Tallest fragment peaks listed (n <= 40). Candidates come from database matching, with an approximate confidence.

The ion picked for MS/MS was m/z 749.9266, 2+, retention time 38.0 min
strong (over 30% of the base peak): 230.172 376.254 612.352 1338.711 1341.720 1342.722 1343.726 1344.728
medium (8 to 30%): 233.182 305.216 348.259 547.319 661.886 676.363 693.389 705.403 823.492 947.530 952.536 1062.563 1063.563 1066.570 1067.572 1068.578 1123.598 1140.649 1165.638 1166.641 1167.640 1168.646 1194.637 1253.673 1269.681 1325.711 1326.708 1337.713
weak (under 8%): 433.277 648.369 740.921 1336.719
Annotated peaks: 823.492 (y5); 952.536 (y6); 1066.570 (y7); 1123.598 (y8); 376.254 (b1); 433.277 (b2); 547.319 (b3); 676.363 (b4); 612.352 (b6++); 661.886 (b7++); 705.403 (b8++); 348.259 (a1); 648.369 (a4); 740.921 (p-H2O++); 305.216 (intact tag)
Interpretation: (tmtpro)-AGNEK(tmtpro)DVSA
Conf.: 99%
Competing matches: nothing close
Molecular formula: C51[13C]14H109N13[15N]4O22
Mass error: +6.8 ppm
Intensity explained: 34%
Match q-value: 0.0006
Protein: Hsp90 co-chaperone Cdc37 (Cdc37, Q61081)
Position in protein: 371-379
Taxon: Mus musculus
Stretches of unproven order: K5-D6

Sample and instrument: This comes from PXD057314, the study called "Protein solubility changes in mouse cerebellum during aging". Species sampled: Mus musculus. Experimental condition: run type: fraction series; material: cerebellum; fraction: 54. The enzyme used for digestion was trypsin. The peptide ions were fragmented by HCD; the mass spectrometer was Orbitrap Exploris 480.